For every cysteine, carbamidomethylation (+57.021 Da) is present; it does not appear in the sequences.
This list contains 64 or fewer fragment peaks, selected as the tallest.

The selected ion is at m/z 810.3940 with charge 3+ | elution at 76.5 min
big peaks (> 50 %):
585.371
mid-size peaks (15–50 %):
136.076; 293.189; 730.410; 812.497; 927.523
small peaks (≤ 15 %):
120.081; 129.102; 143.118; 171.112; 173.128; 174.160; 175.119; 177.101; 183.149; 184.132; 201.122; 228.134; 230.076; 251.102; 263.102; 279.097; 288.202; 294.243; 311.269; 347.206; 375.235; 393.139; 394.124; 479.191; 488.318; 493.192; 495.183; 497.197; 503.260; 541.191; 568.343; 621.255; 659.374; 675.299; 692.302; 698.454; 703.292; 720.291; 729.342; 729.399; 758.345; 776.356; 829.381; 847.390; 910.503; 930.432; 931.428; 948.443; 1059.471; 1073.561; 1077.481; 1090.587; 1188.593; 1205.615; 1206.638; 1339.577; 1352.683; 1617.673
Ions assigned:
  120.081 Imm-F
  136.076 Imm-Y
  143.118 a2
  171.112 b2
  173.128 IS-CO internal
  175.119 y1
  201.122 IS internal
  228.134 b3
  230.076 DN internal
  251.102 DY-CO internal
  263.102 FD internal
  279.097 DY internal
  288.202 y2
  293.189 y5++
  375.235 y3
  393.139 YDN internal
  394.124 DYD internal
  488.318 y4
  493.192 TEFD internal
  503.260 b5
  541.191 FDYD internal
  568.343 y5-NH3
  585.371 y5
  698.454 y6
  758.345 b8-H2O
  776.356 b8
  812.497 y7
  829.381 b9-H2O
  847.390 b9
  910.503 y8-NH3
  927.523 y8
  930.432 b10-H2O
  931.428 b10-H2O 13C
  948.443 b10
  1059.471 b11-H2O
  1073.561 y9-NH3
  1077.481 b11
  1090.587 y9
  1188.593 y10-NH3
  1205.615 y10
  1339.577 b13
  1352.683 y11
  1617.673 b15
Ranked matches:
  GIGFQSGEATEFDYDNLPISLR 99%
PTMs: none | Formula: C108H161N27O37 | Theoretical neutral mass: 2428.1547 Da | Mass error: +2.3 ppm | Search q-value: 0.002 | Neutral mass: 2428.160 Da | Termini: one end was not made by the enzyme

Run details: The sample originates from Candida albicans. Conditions of this sample: strain: SC5314; material: biofilm-derived extracellular vesicles; medium: RPMI 1640 with HEPES; time: 48 h biofilm growth. Proteolysis: trypsin. Recorded on Q Exactive HF.